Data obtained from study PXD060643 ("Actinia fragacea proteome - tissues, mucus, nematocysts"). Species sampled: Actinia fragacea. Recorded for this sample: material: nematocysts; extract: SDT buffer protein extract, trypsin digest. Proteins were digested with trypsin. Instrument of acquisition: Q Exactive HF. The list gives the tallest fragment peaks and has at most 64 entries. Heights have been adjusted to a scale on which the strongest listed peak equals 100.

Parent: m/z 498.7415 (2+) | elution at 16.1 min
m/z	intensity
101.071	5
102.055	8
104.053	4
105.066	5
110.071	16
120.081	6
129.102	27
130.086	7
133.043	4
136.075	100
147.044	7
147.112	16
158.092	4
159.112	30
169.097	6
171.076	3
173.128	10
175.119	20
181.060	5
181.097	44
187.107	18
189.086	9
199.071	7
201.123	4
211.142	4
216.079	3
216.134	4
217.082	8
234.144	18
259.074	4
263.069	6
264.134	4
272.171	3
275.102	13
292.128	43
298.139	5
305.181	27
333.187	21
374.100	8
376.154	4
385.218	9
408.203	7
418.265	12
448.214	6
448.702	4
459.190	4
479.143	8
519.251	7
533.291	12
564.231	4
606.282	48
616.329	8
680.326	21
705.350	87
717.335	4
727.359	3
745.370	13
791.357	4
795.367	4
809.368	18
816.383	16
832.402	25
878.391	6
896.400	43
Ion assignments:
* 175.119 = y1
* 333.187 = y3
* 448.214 = y4
* 519.251 = y5
* 606.282 = y6
* 705.350 = y7
* 292.128 = b2
* 158.092 = y1-NH3
* 816.383 = y8-NH3
* 408.203 = y8-H2O^2
* 275.102 = b2-NH3
* 264.134 = a2
* 159.112 = VS-CO internal
* 169.097 = VS-H2O internal
* 187.107 = VS internal
* 101.071 = Q immonium
* 136.075 = Y immonium
Likeliest peptide: YQVSADSAR
Chance of being right: 0.99
Modified residues: none; Chemical formula: C41H65N13O16; Precursor mass error: +1.2 ppm; Share of listed intensity explained: 48%; Bond coverage: 6 of 8